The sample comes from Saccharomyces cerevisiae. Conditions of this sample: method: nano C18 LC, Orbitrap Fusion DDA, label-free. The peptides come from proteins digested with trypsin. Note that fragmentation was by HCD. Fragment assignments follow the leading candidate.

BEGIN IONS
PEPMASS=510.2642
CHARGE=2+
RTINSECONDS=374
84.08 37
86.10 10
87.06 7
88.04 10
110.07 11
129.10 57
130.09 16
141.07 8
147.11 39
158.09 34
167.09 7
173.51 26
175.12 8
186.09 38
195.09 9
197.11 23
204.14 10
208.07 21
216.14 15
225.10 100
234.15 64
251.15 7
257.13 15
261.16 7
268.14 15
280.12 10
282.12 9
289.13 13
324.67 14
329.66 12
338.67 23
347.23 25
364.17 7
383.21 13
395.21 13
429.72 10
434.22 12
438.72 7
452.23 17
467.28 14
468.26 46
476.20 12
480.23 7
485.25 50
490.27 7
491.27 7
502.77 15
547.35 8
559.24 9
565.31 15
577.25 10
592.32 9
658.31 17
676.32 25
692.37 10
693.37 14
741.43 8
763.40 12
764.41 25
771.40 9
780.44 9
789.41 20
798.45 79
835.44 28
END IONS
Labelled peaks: imm. K-NH3 = 84.08, a1 = 87.06, y1-H2O = 129.10, y1-NH3 = 130.09, y1 = 147.11, a2 = 158.09, b2 = 186.09, b3 = 257.13, y5 = 490.27, y7 = 692.37, y8 = 763.40
Leading candidate: NAAATTGASQK
Estimated confidence: near certain, 98%
Formula: C40H70N14O17; Theoretical neutral mass: 1018.5043 Da; Precursor mass error: +9.3 ppm; Intensity explained: 22%; Backbone bonds with an ion: 5 of 10; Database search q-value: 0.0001; Taxon: Saccharomyces cerevisiae; Measured neutral mass: 1018.514 Da